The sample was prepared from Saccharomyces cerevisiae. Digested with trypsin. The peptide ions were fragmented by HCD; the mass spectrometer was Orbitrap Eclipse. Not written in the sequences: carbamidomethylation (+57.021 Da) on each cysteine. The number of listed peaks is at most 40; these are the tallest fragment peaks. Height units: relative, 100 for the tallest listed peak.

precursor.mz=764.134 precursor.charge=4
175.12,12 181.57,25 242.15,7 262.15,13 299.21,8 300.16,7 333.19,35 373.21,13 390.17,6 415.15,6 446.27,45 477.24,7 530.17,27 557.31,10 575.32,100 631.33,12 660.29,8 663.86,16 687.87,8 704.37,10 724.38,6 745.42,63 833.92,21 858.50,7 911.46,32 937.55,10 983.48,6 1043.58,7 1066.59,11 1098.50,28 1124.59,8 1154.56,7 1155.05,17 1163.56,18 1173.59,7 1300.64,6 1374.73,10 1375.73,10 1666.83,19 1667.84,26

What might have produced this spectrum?
VGGLPHYTIWHIYEPSDDDLK[Acetyl]EIASR [0.99]

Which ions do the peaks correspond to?
175.12  y1
262.15  y2
300.16  K[Acetyl]E internal
333.19  y3
373.21  y6^2
390.17  YEP internal
415.15  PSDD internal
446.27  y4
530.17  PSDDD internal
557.31  y5-H2O
575.32  y5
631.33  b11^2
687.87  b12^2
724.38  b7
745.42  y6
833.92  b14^2
858.50  y7
983.48  b17^2
1098.50  b19^2
1124.59  b10
1155.05  b20^2
1374.73  b12
1375.73  b12 13C
1666.83  b14
1667.84  b14 13C

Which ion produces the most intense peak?
m/z 575.32 is identified as y5, representing the last 5 residues (EIASR), charge 1+.

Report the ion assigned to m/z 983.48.
The m/z 983.48 peak is b17^2, meaning the first 17 residues (VGGLPHYTIWHIYEPSD), charge 2+.